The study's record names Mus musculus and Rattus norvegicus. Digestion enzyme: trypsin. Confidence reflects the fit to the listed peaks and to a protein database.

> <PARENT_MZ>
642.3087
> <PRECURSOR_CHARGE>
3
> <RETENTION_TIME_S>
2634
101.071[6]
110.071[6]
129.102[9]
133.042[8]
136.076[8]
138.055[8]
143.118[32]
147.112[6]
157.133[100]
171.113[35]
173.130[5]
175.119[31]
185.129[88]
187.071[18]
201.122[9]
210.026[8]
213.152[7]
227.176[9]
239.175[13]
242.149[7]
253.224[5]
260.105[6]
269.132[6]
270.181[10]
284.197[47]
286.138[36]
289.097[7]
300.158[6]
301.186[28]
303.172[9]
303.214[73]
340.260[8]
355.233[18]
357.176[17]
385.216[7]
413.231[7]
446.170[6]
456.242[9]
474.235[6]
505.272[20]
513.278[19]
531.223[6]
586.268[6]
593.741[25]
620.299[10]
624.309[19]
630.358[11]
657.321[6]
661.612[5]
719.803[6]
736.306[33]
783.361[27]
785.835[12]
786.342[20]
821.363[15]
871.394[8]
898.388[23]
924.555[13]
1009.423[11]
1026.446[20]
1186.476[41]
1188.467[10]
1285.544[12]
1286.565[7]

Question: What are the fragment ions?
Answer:
| m/z | ion |
|---|---|
| 175.12 | y1 +R |
| 303.21 | y2 +K |
| 505.27 | y4 +SD |
| 620.30 | y5 +D |
| 783.36 | y6 +Y |
| 898.39 | y7 +D |
| 1026.45 | y8 +Q |
| 1186.48 | y9 +C[Carbamidomethyl] |
| 593.74 | y9²⁺ |
| 1285.54 | y10 +V |
| 736.31 | y12²⁺ +GE |
| 785.84 | y13²⁺ +V |
| 821.36 | y14²⁺ +A |
| 185.13 | b2 +AL |
| 284.20 | b3 +V |
| 355.23 | b4 +A |
| 1009.42 | y8-NH3 |
| 157.13 | a2 |
| 143.12 | internal-VA-CO |
| 171.11 | internal-VA |
| 187.07 | internal-GE |
| 260.11 | internal-VC[Carbamidomethyl] |
| 270.18 | internal-VAV |
| 286.14 | internal-VGE |
| 289.10 | internal-C[Carbamidomethyl]Q |
| 357.18 | internal-AVGE |
| 446.17 | internal-GEVC[Carbamidomethyl] |
| 101.07 | imm Q |
| 133.04 | imm C(cam) |
| 136.08 | imm Y |
| 786.34 | y13²⁺+i |

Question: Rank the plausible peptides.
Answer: ALVAVGEVC[Carbamidomethyl]QDYDSDKR
Probability correct: 99%

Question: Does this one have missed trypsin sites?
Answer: The sequence shows 1: after K16.

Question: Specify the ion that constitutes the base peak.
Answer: The ion at m/z 157.133 is a2, corresponding to the first 2 residues (AL), charge 1+, minus CO.

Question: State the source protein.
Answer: Copine-7 (Cpne7, Q0VE82, Mus musculus), residues 340 to 356 (shared; other genes: 1).

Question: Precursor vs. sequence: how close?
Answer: The m/z calculates to 642.3072, so the error is +2.4 ppm.